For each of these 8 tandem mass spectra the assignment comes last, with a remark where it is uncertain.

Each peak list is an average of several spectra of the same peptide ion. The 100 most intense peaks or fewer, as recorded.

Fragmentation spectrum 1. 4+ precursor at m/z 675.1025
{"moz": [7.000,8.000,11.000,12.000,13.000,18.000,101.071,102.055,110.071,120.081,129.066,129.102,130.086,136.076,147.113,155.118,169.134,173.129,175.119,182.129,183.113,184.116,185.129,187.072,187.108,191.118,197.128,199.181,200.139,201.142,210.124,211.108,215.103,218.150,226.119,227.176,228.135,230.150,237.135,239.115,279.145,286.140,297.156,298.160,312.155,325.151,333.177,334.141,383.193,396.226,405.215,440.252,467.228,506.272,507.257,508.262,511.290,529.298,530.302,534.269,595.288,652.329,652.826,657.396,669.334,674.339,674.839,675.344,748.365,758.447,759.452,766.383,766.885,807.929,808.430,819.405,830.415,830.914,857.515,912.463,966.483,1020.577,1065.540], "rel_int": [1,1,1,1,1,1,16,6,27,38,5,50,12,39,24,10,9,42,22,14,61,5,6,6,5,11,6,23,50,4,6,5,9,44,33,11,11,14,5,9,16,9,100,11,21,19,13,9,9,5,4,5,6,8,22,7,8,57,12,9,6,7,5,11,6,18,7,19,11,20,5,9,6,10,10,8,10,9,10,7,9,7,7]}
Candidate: Q[-17.0265]VANGVVDAFVHTVEQYVTKPVDAK
Chance of being right: 90%
PTMs: cyclisation to pyroglutamate on Q1
Calculated monoisotopic mass: 2696.3810 Da
Explained intensity: 61%
Assignments:
101.071,Imm-Q
102.055,Imm-E
110.071,Imm-H
120.081,Imm-F
129.102,y1-H2O
130.086,y1-NH3
136.076,Imm-Y
147.113,y1
169.134,int. PV-CO
183.113,a2
184.116,a2 iso1
187.072,int. DA
187.108,int. VD-CO
197.128,int. PV
200.139,y2-H2O
201.142,y2-H2O iso1
211.108,b2
215.103,int. VD
218.150,y2
230.150,int. TK
237.135,int. VH
239.115,int. HT
286.140,int. VDA
312.155,int. PVD
333.177,y3
334.141,int. DAF
383.193,int. PVDA
440.252,int. KPVD
467.228,int. HTVE
511.290,y5-H2O
529.298,y5
530.302,y5 iso1
534.269,b6-H2O
652.329,b13-H2O^2
652.826,b13-H2O^2 iso1
657.396,y6
748.365,b8-H2O
758.447,y7
759.452,y7 iso1
766.383,b8
807.929,y14^2
808.430,y14^2 iso1
819.405,b9-H2O
830.415,b16-H2O^2
830.914,b16-H2O^2 iso1
857.515,y8
1020.577,y9
1065.540,b11-H2O

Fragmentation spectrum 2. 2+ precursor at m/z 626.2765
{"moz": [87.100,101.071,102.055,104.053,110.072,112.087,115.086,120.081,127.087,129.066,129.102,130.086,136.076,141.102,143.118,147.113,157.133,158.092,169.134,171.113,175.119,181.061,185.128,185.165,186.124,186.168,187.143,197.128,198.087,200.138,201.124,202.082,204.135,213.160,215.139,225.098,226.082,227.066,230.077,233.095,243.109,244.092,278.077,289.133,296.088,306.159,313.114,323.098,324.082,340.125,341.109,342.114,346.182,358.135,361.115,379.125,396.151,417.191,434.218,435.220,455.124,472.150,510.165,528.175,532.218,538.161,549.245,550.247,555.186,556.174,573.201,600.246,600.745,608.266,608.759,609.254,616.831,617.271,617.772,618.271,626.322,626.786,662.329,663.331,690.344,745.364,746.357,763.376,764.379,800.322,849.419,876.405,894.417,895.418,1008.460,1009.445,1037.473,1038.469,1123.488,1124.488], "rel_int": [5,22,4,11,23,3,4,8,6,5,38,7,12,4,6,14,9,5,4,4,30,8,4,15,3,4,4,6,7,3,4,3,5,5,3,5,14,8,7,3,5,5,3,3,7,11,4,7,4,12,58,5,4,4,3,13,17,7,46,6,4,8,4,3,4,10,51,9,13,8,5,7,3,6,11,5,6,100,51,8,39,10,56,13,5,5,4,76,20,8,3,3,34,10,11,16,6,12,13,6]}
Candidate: QNN[+0.9840]MTLDQMR
Chance of being right: 65%
Could also be: QN[+0.9840]NMTLDQMR (35%)
Assignments (best match):
101.071,a1
104.053,Imm-M
112.087,Imm-R-NH3
158.092,y1-NH3
175.119,y1
187.143,int. TL-CO
197.128,int. TL-H2O
202.082,int. NN[+0.9840]-CO
215.139,int. TL
225.098,b2-H2O
226.082,b2-NH3
230.077,int. NN[+0.9840]
233.095,int. MT
243.109,b2
244.092,int. DQ
289.133,y2-NH3
306.159,y2
340.125,b3-H2O
341.109,b3-NH3
342.114,b3-NH3 iso1
346.182,int. MTL
358.135,b3
361.115,int. NN[+0.9840]M
417.191,y3-NH3
434.218,y3
435.220,y3 iso1
472.150,b4-NH3
532.218,y4-NH3
549.245,y4
550.247,y4 iso1
573.201,b5-NH3
617.271,p-H2O^2
617.772,p-H2O^2 iso1
618.271,p-H2O^2 iso2
662.329,y5
663.331,y5 iso1
745.364,y6-H2O
746.357,y6-NH3
763.376,y6
764.379,y6 iso1
800.322,b7-H2O
876.405,y7-H2O
894.417,y7
895.418,y7 iso1
1009.445,y8
1123.488,y9
1124.488,y9 iso1

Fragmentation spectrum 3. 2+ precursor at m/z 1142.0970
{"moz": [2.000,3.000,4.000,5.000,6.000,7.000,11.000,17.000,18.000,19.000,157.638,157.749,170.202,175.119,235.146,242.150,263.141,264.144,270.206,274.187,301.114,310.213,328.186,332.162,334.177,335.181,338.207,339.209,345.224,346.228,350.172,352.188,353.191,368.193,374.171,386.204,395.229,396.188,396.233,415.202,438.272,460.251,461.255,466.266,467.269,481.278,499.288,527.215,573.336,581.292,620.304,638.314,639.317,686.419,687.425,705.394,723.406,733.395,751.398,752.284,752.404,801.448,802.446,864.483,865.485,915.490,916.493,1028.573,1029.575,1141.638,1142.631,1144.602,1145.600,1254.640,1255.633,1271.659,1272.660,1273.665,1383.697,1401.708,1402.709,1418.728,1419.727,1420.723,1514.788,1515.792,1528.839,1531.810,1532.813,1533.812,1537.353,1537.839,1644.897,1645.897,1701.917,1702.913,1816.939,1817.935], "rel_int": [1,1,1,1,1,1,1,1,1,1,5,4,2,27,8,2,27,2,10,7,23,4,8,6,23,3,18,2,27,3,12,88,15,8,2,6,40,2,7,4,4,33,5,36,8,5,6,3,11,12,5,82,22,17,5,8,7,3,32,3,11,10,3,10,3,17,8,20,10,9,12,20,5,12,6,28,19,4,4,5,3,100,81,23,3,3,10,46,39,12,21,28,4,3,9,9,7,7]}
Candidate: Q[-17.0265]IIGADGLIFQDLN[+0.9840]DLIDAVR
Chance of being right: 95%
PTMs: cyclisation to pyroglutamate on Q1 and deamidation on N14
Calculated monoisotopic mass: 2282.1794 Da
Explained intensity: 39%
Assignments:
175.119,y1
242.150,int. IGA
274.187,y2
301.114,int. GADG
310.213,a3
338.207,b3
339.209,b3 iso1
345.224,y3
346.228,y3 iso1
395.229,b4
396.233,b4 iso1
438.272,a5
460.251,y4
461.255,y4 iso1
466.266,b5
467.269,b5 iso1
573.336,y5
581.292,b6
620.304,b7-H2O
638.314,b7
639.317,b7 iso1
686.419,y6
687.425,y6 iso1
723.406,a8
733.395,b8-H2O
751.398,b8
752.404,b8 iso1
801.448,y7
802.446,y7 iso1
864.483,b9
865.485,b9 iso1
1254.640,b12
1255.633,b12 iso1
1401.708,y12-H2O
1402.709,y12-H2O iso1
1514.788,y13-H2O
1515.792,y13-H2O iso1

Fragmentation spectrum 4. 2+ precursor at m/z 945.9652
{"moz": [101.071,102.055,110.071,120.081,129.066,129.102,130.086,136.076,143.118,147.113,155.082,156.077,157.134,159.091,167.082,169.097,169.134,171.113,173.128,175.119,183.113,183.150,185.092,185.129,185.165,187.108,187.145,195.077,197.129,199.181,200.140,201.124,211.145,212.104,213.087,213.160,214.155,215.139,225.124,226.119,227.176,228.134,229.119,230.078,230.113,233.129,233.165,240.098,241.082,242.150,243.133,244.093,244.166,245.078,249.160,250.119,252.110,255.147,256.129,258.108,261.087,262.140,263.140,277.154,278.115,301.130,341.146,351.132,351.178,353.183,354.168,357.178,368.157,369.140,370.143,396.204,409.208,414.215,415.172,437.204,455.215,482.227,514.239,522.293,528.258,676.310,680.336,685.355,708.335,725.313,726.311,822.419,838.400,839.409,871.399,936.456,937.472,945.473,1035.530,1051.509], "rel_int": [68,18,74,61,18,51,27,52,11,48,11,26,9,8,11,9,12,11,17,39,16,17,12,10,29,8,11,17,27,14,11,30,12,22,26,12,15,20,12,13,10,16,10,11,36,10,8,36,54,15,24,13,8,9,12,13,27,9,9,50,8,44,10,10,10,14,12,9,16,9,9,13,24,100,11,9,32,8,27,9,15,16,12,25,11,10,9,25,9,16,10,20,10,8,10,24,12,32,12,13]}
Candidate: QEQLEN[+0.9840]LVNHYLFDK
Chance of being right: 98%
PTMs: deamidation on N6
Calculated monoisotopic mass: 1889.9159 Da
Explained intensity: 66%
Assignments:
101.071,a1
102.055,Imm-E
110.071,Imm-H
120.081,Imm-F
129.102,y1-H2O
130.086,y1-NH3
136.076,Imm-Y
147.113,y1
185.165,int. LV-CO
201.124,int. N[+0.9840]L-CO
213.160,int. LV
214.155,int. QL-CO
215.139,int. LE-CO
225.124,int. LE-H2O
229.119,int. N[+0.9840]L
230.113,a2
240.098,b2-H2O
241.082,b2-NH3
242.150,int. QL
243.133,int. LE
245.078,int. EN[+0.9840]
249.160,int. YL-CO
252.110,int. NH
258.108,b2
262.140,y2
263.140,y2 iso1
277.154,int. YL
301.130,int. HY
351.178,int. VNH
368.157,b3-H2O
369.140,b3-NH3
370.143,b3-NH3 iso1
409.208,y3
414.215,int. HYL
415.172,int. NHY
482.227,b4-NH3
514.239,int. VNHY
522.293,y4
528.258,int. NHYL
676.310,b11-H2O^2
685.355,y5
725.313,b6-H2O
726.311,b6-H2O iso1
822.419,y6
838.400,b7-H2O
839.409,b7-H2O iso1
936.456,y7
937.472,y7 iso1
1035.530,y8
1051.509,b9-H2O

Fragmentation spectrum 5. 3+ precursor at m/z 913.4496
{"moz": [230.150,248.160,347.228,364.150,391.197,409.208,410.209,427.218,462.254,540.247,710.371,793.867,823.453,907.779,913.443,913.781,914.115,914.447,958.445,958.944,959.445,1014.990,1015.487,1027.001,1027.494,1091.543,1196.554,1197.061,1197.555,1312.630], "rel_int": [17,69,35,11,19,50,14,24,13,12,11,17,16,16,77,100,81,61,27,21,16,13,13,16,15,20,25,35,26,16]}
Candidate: Q[-17.0265]LTTMKEEHYRADTLDITFDVTK
Chance of being right: 90%
PTMs: cyclisation to pyroglutamate on Q1
Calculated monoisotopic mass: 2737.3269 Da
Explained intensity: 94%
Assignments:
230.150,y2-H2O
248.160,y2
347.228,y3
364.150,int. TFD
409.208,b4-H2O
410.209,b4-H2O iso1
427.218,b4
462.254,y4
540.247,b5-H2O
710.371,y6
793.867,b13^2
823.453,y7
907.779,p-NH3^3
913.443,p^3
913.781,p^3 iso1
914.115,p^3 iso2
914.447,p^3 iso3
958.445,b16^2
958.944,b16^2 iso1
959.445,b16^2 iso2
1014.990,b17^2
1015.487,b17^2 iso1
1027.001,y17^2
1027.494,y17^2 iso1
1196.554,b20^2
1197.061,b20^2 iso1
1197.555,b20^2 iso2

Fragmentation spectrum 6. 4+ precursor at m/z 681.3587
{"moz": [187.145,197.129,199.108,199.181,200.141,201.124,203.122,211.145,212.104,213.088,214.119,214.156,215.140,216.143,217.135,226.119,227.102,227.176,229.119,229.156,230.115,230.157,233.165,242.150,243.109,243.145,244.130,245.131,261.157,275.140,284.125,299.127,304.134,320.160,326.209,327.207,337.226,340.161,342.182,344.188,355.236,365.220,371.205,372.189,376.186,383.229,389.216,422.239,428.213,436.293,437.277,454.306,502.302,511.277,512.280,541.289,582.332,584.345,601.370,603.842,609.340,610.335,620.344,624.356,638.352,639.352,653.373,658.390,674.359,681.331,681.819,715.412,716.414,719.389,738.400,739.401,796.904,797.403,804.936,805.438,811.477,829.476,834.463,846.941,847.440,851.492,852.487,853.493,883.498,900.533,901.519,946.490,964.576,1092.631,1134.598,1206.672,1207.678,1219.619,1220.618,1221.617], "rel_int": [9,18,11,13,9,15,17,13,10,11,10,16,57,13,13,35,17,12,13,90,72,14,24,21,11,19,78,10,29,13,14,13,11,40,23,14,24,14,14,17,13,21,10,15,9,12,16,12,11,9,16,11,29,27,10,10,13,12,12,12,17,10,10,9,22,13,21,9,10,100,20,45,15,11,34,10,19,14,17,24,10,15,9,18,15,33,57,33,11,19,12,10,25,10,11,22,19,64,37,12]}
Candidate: QILVFLDAMVMNKPEFMGGVIQNK
Chance of being right: 99%
PTMs: none
Calculated monoisotopic mass: 2721.4056 Da
Explained intensity: 32%
Assignments:
214.119,int. GGV
214.156,a2
242.150,b2
243.145,y4-NH3^2
244.130,y2-NH3
245.131,y2-NH3 iso1
261.157,y2
327.207,int. GGVI
337.226,b3-H2O
355.236,b3
371.205,y3-H2O
372.189,y3-NH3
376.186,int. FLD
389.216,y3
436.293,b4-H2O
437.277,b4-NH3
454.306,b4
502.302,y4
584.345,b5-NH3
601.370,b5
658.390,y6
674.359,y12^2
715.412,y7
716.414,y7 iso1
796.904,y14^2
797.403,y14^2 iso1
811.477,b7-H2O
829.476,b7
883.498,b8-NH3
900.533,b8
1219.619,y11
1220.618,y11 iso1
1221.617,y11 iso2

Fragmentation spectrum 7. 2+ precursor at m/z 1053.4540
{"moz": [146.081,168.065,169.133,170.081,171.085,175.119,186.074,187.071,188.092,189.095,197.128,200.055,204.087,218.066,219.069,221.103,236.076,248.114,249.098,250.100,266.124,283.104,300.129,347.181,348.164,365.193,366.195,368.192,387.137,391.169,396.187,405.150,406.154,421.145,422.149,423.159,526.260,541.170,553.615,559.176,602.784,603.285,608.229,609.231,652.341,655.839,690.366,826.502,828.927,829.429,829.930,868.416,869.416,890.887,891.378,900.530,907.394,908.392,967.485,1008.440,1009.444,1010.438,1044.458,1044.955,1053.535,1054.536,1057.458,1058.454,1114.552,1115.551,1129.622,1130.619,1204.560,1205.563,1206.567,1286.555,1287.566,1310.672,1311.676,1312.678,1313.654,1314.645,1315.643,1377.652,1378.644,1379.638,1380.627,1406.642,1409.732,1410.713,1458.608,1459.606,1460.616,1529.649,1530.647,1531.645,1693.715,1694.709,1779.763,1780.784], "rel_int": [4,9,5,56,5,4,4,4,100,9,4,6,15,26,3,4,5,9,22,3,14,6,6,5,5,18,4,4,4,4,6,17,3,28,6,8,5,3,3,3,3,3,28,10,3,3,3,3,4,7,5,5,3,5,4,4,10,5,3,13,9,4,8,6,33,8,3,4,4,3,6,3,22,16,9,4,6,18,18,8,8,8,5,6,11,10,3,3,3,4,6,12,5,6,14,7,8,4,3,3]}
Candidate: QGNLYAGDTQN[+0.9840]TNSDSYTR
Chance of being right: 80%
Could also be: QGNLYAGDTQNTN[+0.9840]SDSYTR (10%)
Assignments (best match):
175.119,y1
283.104,b3-NH3
300.129,b3
396.187,b4-NH3
526.260,y4
1044.458,p-H2O^2
1044.955,p-H2O^2 iso1
1058.454,y9
1287.566,y11
1378.644,b13
1379.638,b13 iso1
1380.627,b13 iso2
1459.606,y13
1460.616,y13 iso1
1530.647,y14
1531.645,y14 iso1
1693.715,y15
1694.709,y15 iso1

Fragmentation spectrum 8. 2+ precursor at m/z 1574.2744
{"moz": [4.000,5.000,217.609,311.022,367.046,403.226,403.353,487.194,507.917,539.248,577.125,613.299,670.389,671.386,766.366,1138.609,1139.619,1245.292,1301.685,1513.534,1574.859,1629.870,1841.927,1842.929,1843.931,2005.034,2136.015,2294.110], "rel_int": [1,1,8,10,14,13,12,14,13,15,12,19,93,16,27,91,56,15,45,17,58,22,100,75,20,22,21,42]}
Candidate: QVAADANLAASMYPDQSLYPANSVPAVVER
Chance of being right: 90%
PTMs: none
Calculated monoisotopic mass: 3146.5343 Da
Explained intensity: 78%
Assignments:
403.226,y3
539.248,b6-NH3
670.389,y6
671.386,y6 iso1
766.366,b8-NH3
1138.609,y11
1139.619,y11 iso1
1301.685,y12
1629.870,y15
1841.927,y17
1842.929,y17 iso1
1843.931,y17 iso2
2005.034,y18
2136.015,y19
2294.110,y21

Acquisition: The sample was sourced from Escherichia coli. The data were collected using HCD fragmentation.